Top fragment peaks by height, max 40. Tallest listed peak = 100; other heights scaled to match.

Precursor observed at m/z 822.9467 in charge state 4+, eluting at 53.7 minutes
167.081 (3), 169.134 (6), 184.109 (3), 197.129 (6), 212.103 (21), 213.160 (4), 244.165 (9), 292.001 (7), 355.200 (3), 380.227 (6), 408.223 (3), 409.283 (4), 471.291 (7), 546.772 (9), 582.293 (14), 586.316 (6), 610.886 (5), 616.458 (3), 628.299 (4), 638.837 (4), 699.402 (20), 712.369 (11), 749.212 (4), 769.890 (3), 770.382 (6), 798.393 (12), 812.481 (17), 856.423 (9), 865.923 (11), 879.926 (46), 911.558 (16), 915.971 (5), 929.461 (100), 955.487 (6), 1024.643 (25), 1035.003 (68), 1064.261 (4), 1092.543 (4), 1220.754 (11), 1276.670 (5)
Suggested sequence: LRENDLDVHALFN[+0.9840]GYVPNPVLVIIDVQPK - 0.98
Chemical formula: C151H238N38O44
Monoisotopic mass: 3287.7554 Da
Matched intensity: 90%
Backbone bonds with an ion: 19 of 28
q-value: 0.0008
Residues whose order the peaks leave open: L1-D5, L6-D7, P17-N18, P19-V20, V26-Q27, P28-K29
Peak assignments:
929.461  b16 2+
1035.003  b18 2+
879.926  b15 2+
1024.643  y9
212.103  int PN
699.402  y6
812.481  y7
911.558  y8
582.293  b10 2+
798.393  b14 2+
1220.754  y11
712.369  b12 2+
856.423  b7
244.165  y2
546.772  b9 2+
471.291  y4
169.134  int VP-CO
197.129  int VP
586.316  y5
955.487  b8
1276.670  b11
610.886  y11 2+
638.837  b11 2+
1092.543  b9
628.299  b5
409.283  int PVLV
213.160  int VL
769.890  b13 2+
355.200  y3-NH3
408.223  int VPNP
184.109  int PN-CO

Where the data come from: Species: Arabidopsis thaliana. The digestion used trypsin.